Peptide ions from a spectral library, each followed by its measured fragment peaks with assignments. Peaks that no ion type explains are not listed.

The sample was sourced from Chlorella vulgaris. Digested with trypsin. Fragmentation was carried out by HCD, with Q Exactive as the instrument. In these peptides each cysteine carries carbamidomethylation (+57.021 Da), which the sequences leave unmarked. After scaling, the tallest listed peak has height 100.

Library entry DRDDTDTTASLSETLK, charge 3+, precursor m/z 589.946
129.10	36	y(1)-H2O
130.09	24	y(1)-NH3
147.11	35	y(1)
173.13	39	SL-CO internal
199.07	16	DT-H2O internal
201.12	25	SL internal
217.08	19	DT internal
260.20	18	y(2)
300.12	22	TDT-H2O internal
318.13	19	TDT internal
361.24	26	y(3)
451.68	26	b(8)-H2O++
502.19	34	b(4)
577.32	88	y(5)
603.24	34	b(5)
690.40	44	y(6)
718.26	100	b(6)
777.43	100	y(7)
801.30	43	b(7)-H2O
819.31	33	b(7)
848.47	53	y(8)
902.35	35	b(8)-H2O
Probability correct: 99%

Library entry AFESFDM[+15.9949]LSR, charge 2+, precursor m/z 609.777
102.06	7	Imm-E
120.08	100	Imm-F
175.12	12	y(1)
191.12	71	a(2)
219.11	29	b(2)
249.12	5	FE-CO internal
262.15	8	y(2)
277.12	5	FE internal
375.23	5	y(3)
458.27	10	y(4)-CH4SO
522.27	6	y(4)
573.30	9	y(5)-CH4SO
637.30	10	y(5)
720.37	8	y(6)-CH4SO
784.36	7	y(6)
807.40	27	y(7)-CH4SO
871.40	19	y(7)
936.44	23	y(8)-CH4SO
982.43	4	y(8)-H2O
1000.44	13	y(8)
Probability correct: 99%

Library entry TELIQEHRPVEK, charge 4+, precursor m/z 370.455
101.07	43	Imm-Q
102.06	40	Imm-E
110.07	30	Imm-H
129.10	78	y(1)-H2O
130.09	50	y(1)-NH3
147.11	60	y(1)
203.10	95	a(2)
213.09	17	b(2)-H2O
231.10	40	b(2)
258.14	21	y(2)-H2O
383.22	32	y(6)++
472.28	24	y(4)
502.77	44	y(8)-H2O++
503.26	100	y(8)-NH3++
511.77	38	y(8)++
568.31	45	y(9)++
765.43	26	y(6)
894.48	22	y(7)
Probability correct: 99%